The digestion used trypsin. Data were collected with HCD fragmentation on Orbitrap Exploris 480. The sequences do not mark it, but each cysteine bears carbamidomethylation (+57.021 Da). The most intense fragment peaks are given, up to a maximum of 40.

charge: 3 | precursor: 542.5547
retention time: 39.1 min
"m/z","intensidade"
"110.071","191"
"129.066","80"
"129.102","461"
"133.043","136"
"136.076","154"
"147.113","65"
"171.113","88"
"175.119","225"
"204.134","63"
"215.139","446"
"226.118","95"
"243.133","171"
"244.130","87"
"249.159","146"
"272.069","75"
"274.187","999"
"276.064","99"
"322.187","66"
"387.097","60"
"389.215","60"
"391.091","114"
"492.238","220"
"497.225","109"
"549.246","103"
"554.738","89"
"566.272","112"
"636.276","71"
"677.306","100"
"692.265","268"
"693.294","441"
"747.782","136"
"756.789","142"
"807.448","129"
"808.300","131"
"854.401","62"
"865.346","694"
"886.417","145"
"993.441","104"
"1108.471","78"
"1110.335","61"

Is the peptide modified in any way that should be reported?
No, nothing to report.

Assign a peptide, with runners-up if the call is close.
IECDDKGDGSCDVR
Probability: 99%

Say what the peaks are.
y1	175.119
y2	274.187
y3	389.215
y4	549.246
y5	636.276
y6	693.294
y8	865.346
y9	993.441
y9^2	497.225
y10	1108.471
y10^2	554.738
y12^2	692.265
y13^2	756.789
b2	243.133
y13-H2O^2	747.782
a2	215.139
internal DK	244.130
internal CD	276.064
internal CDD	391.091
immonium C(cam)	133.043